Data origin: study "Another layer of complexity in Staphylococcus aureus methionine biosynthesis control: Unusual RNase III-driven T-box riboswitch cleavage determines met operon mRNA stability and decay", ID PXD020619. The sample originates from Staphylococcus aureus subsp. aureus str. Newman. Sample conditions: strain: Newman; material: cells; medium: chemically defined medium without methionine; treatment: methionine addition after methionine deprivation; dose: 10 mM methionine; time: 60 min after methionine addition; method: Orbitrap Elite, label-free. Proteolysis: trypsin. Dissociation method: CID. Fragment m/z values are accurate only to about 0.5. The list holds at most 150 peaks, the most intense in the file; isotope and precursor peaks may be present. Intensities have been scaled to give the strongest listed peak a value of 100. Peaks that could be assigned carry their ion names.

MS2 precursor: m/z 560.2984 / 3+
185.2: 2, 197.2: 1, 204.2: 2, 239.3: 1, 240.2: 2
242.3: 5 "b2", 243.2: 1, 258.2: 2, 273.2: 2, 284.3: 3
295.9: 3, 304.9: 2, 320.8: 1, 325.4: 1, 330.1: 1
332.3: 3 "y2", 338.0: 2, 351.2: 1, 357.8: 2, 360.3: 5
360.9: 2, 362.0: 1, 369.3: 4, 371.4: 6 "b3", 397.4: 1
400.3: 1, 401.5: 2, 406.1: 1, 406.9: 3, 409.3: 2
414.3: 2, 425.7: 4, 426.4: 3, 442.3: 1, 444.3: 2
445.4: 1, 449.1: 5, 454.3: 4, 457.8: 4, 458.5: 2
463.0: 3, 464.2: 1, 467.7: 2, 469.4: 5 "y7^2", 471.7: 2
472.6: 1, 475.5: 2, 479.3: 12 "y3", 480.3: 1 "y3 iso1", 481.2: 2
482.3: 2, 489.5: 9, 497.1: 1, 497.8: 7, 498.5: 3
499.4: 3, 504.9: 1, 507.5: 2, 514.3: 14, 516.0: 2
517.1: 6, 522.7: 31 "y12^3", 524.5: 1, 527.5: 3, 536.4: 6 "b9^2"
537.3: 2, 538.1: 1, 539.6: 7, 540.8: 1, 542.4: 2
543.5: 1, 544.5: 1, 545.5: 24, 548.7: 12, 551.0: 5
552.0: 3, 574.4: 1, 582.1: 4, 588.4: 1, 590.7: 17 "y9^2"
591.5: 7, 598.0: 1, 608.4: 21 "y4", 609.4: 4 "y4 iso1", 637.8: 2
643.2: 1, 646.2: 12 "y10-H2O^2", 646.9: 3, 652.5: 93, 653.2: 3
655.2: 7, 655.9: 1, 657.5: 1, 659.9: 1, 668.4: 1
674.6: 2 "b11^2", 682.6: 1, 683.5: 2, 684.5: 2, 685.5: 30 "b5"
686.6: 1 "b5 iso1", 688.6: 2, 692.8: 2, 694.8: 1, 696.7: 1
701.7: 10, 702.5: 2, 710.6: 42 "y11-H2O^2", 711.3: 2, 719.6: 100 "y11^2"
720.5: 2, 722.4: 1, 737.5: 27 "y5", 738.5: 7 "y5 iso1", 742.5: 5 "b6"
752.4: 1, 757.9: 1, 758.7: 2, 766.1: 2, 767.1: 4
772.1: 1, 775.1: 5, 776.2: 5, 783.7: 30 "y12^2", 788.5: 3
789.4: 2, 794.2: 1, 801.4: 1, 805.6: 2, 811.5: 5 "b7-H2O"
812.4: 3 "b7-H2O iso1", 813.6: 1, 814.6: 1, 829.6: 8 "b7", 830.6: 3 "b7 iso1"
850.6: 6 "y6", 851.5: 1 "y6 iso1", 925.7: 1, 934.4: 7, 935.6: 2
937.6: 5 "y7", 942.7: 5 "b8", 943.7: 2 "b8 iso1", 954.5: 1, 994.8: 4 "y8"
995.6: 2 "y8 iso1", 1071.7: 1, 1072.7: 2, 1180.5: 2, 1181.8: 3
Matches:
- IKEQWGSLEEFK[+57.0215]K (55%)
- IKEQWGSLEEFKK[+57.0215] (20%)
- something unlisted (25%)